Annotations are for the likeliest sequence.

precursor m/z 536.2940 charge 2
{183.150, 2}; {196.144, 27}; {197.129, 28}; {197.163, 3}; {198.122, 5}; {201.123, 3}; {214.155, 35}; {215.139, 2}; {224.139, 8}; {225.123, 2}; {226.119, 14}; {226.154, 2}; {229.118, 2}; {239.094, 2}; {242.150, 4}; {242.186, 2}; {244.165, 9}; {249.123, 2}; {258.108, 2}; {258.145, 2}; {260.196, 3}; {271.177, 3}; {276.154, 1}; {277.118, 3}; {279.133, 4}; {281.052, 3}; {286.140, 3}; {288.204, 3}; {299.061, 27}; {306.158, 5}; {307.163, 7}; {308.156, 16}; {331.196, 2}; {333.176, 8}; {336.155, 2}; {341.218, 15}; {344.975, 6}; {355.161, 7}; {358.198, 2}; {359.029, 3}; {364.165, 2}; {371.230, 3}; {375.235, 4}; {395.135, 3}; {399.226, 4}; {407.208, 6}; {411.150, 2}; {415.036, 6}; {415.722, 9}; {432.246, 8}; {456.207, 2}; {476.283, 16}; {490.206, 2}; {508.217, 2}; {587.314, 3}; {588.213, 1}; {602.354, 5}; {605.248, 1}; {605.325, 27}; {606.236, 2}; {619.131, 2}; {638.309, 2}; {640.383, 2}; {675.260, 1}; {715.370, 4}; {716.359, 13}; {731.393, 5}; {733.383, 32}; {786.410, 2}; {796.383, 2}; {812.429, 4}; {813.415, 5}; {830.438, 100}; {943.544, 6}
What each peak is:
m/z 830.438: y7+
m/z 214.155: a2+
m/z 733.383: y6+
m/z 605.325: y5+
m/z 476.283: y4+
m/z 226.119: internal-PQ
m/z 716.359: y6-NH3+
m/z 415.722: y7++
m/z 224.139: b2-H2O+
m/z 355.161: internal-PQE
m/z 407.208: y7-NH3++
m/z 198.122: internal-PQ-CO
m/z 813.415: y7-NH3+
m/z 812.429: y7-H2O+
m/z 242.150: b2+
m/z 715.370: y6-H2O+
m/z 375.235: y3+
m/z 587.314: y5-H2O+
m/z 288.204: y2+
m/z 271.177: y2-NH3+
m/z 201.123: internal-SL
m/z 456.207: internal-PQET
m/z 225.123: b2-NH3+
m/z 258.108: internal-QE
Call: QLPQETSLR
Probability: 0.99
Calculated mass: 1070.5720 Da; Share of listed intensity explained: 55%; Bonds covered: 6 of 8
Likely interfering peptide: KLVEGIVGEK, charge 2, m/z 536.33; its peaks: b2+ 242.186, y2+ 276.154, y3+ 333.176, y4+ 432.246, y6+ 602.354, y7+ 731.393, y9+ 943.544

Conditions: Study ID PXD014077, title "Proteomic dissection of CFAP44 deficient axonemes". Species sampled: Leishmania mexicana MHOM/GT/2001/U1103. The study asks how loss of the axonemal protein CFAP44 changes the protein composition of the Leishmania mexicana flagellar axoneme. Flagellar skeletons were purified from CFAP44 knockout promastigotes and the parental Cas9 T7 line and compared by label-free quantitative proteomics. The sample: strain: MHOM/GT/2001/U1103 Cas9 T7; material: flagellar skeletons (axonemes) of promastigotes; genotype: parental (Cas9 T7); extract: detergent- and salt-insoluble flagellar skeleton fraction. Proteolysis: trypsin. The mass spectrometer used was Q Exactive, with HCD as the fragmentation method.